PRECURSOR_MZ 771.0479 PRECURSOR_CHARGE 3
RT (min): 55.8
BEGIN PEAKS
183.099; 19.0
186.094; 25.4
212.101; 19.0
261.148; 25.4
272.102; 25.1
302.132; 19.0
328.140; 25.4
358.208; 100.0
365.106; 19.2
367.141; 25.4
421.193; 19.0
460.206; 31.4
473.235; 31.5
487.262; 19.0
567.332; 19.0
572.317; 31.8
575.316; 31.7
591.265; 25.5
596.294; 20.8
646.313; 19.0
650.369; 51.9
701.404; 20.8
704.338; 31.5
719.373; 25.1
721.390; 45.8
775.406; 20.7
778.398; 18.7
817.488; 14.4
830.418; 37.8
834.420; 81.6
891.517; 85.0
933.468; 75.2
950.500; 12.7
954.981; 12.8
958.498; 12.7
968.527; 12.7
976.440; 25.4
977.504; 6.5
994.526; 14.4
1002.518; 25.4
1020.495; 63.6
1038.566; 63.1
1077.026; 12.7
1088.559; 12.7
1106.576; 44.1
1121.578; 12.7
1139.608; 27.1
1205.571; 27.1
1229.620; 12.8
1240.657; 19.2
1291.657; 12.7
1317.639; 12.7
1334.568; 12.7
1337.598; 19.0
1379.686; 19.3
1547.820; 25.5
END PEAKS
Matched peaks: y3 358.208 | y8 933.468 | y9 1020.495 | b10 1106.576 | y4 473.235 | y11 1205.571 | y18-18(2+) 1002.518 | b3-18 272.102 | y6 719.373 | b7 701.404 | SVD internal 302.132 | b12(2+) 646.313 | y17(2+) 954.981 | y19(2+) 1077.026 | b10-18 1088.559 | b12 1291.657 | b9 977.504
Putative peptide: GTMLGKIEFEGQSVDFVDPNK [99%]
Elemental formula: C102H159N25O34S
Error: +0.7 ppm
Intensity explained: 34%
Source protein: Carbamoyl-phosphate synthase [ammonia], mitochondrial (Cps1, Q8C196)
Position in protein: 177-197
Protein's organism: Mus musculus
Residues whose order the peaks leave open: G1-T2, M3-L4, G5-I7, E8-F9, G11-Q12, V14-D15, F16-V17, P19-K21

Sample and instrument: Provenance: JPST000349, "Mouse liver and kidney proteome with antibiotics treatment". Species: Mus musculus. Conditions of this sample: material: liver. The sample was digested using trypsin. The mass spectrometer was TripleTOF 5600.